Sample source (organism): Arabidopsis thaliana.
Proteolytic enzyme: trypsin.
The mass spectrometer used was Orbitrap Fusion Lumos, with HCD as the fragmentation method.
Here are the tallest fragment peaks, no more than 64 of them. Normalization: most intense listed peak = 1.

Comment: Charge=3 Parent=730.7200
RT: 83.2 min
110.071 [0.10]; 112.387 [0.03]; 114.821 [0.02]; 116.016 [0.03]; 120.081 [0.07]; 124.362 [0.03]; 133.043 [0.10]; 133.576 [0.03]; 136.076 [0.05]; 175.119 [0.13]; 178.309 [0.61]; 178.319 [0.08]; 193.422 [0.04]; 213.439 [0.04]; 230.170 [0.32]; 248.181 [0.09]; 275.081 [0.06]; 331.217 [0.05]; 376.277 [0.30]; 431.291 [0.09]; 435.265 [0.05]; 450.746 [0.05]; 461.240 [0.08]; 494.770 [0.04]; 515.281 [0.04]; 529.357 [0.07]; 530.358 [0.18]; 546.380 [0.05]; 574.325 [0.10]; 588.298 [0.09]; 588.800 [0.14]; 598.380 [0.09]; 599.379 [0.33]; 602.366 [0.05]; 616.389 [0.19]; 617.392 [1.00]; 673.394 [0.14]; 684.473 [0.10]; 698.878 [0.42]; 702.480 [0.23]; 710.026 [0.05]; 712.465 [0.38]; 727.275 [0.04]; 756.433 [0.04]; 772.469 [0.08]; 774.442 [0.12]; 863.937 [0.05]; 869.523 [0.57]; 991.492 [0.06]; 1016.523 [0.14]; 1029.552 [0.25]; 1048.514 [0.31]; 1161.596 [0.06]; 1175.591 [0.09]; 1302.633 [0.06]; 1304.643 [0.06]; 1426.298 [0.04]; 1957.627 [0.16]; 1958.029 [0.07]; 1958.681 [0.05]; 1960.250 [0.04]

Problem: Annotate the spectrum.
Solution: 869.523 y8, 230.170 tag ion, 1048.514 b8, 1029.552 y9, 673.394 b4, 175.119 y1, 774.442 b5, 133.043 imm C(cam), 574.325 b3, 461.240 b2, 772.469 y7, 1161.596 b9, 275.081 int C[+57.0215]GG, 991.492 b7, 602.366 y5, 435.265 y8²⁺, 756.433 b5-H2O, 515.281 y9²⁺

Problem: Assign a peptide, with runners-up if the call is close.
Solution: [+229.1629]-AC[+57.0215]IVTC[+57.0215]GGLC[+57.0215]PGLNTVIR
Match probability: 85%
Alternative assignments: [+229.1629]-AC[+57.0215]IVTC[+57.0215]GGLC[+57.0215]PGINTVIR [15%]

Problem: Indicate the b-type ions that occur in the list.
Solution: b2, b3, b4, b5, b7, b8 and b9.

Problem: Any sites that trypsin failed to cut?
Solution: No, none.

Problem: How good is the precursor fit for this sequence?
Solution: Since the calculated m/z is 730.7180, the error works out to +2.7 ppm.

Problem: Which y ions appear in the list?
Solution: y1, y5, y7, y8 and y9.